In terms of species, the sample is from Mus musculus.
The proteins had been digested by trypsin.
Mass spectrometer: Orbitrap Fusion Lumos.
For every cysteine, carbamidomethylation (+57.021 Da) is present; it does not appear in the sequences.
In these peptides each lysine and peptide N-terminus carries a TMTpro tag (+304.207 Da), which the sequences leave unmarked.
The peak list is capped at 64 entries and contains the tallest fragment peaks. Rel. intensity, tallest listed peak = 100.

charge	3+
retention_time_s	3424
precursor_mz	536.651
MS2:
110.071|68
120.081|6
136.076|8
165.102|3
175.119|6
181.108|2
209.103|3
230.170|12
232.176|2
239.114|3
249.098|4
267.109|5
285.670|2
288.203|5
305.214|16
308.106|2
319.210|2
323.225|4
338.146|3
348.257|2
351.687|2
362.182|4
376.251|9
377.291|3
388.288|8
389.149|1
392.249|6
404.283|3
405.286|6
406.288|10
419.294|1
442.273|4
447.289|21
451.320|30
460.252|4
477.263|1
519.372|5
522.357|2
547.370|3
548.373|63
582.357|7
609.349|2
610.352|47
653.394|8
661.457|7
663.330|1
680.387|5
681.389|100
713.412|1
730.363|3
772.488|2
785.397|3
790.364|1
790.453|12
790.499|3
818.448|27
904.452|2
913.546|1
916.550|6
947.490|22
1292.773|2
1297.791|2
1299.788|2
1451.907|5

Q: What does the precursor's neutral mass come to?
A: (m/z − 1.00728) × 3 = 1606.931 Da.

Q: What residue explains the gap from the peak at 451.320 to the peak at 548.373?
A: Spacing 97.053 -> proline (P), residue mass 97.053.

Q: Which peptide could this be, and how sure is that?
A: AAYAHELPK
Confidence in the match: 99%

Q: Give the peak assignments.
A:
110.071,imm. H
136.076,imm. Y
181.108,AH-CO internal
209.103,AH internal
239.114,HE-CO internal
249.098,HE-H2O internal
267.109,HE internal
305.214,tag ion
338.146,AHE internal
348.257,a1
376.251,b1
419.294,a2
447.289,b2
451.320,y1
548.373,y2
582.357,a3
610.352,b3
653.394,a4
661.457,y3
681.389,b4
772.488,y4-H2O
790.453,a5
790.499,y4
818.448,b5
947.490,b6

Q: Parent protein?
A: Large ribosomal subunit protein uL18 (Rpl5, P47962), residues 77 to 85.

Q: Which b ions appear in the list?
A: b1, b2, b3, b4, b5 and b6.

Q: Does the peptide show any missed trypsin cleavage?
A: No.

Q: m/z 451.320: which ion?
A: The annotation at m/z 451.320 is y1, which stands for the last residue (K), charge 1+.